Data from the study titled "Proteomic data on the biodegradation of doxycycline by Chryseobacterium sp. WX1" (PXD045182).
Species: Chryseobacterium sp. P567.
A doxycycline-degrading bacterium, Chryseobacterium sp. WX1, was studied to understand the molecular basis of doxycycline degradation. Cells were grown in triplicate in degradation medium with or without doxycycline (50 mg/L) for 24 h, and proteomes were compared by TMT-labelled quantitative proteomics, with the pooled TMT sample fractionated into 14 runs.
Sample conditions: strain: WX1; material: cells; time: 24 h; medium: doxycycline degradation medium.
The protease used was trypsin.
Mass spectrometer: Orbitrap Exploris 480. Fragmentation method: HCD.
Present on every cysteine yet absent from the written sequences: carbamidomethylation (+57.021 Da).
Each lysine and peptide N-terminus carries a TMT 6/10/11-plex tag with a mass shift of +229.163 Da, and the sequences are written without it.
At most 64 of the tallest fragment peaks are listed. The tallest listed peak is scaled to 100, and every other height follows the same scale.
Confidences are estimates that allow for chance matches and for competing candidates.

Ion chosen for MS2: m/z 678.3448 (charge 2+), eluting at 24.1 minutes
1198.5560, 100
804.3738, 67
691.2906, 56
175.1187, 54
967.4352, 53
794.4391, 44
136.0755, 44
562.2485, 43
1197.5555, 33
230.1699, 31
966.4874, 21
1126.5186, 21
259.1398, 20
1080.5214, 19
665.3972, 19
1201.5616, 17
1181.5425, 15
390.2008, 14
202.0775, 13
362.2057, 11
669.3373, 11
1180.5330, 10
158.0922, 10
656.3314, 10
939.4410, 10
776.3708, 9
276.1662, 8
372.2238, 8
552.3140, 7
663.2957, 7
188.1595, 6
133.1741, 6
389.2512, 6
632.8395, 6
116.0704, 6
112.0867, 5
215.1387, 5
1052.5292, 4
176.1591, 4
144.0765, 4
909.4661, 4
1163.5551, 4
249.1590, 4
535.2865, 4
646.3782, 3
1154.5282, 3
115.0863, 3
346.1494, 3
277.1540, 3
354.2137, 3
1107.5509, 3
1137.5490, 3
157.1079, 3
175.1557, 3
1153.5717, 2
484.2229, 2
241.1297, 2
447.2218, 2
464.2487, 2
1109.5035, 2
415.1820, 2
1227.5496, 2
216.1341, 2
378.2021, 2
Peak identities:
- imm(R-NH3), 112.0867
- imm(Y), 136.0755
- y1-H2O, 157.1079
- y1-NH3, 158.0922
- y1, 175.1187
- internal LT, 215.1387
- tag ion, 230.1699
- internal IY-CO, 249.1590
- y2-NH3, 259.1398
- y2, 276.1662
- internal IY, 277.1540
- a1, 362.2057
- y3-NH3, 372.2238
- internal YLT, 378.2021
- y3, 389.2512
- b1, 390.2008
- internal GDEI, 415.1820
- b2, 447.2218
- y4-NH3, 535.2865
- y4, 552.3140
- b3, 562.2485
- a4, 663.2957
- y5, 665.3972
- precursor-H2O^2, 669.3373
- b4, 691.2906
- y6, 794.4391
- b5, 804.3738
- y7, 909.4661
- a6, 939.4410
- y8, 966.4874
- b6, 967.4352
- a7, 1052.5292
- b7, 1080.5214
- b8-H2O, 1163.5551
Peptide call: CGDEIYLTR (confident)
Mods: only the fixed ones | Formula: C55[13C]4H95N14[15N]O19S | Mass error: -0.3 ppm | Bonds covered: 8 of 8 | Source protein: NUDIX domain-containing protein (EU348_13085, A0A411DNW2) | Residues: 46-54 | Order taken from the database: none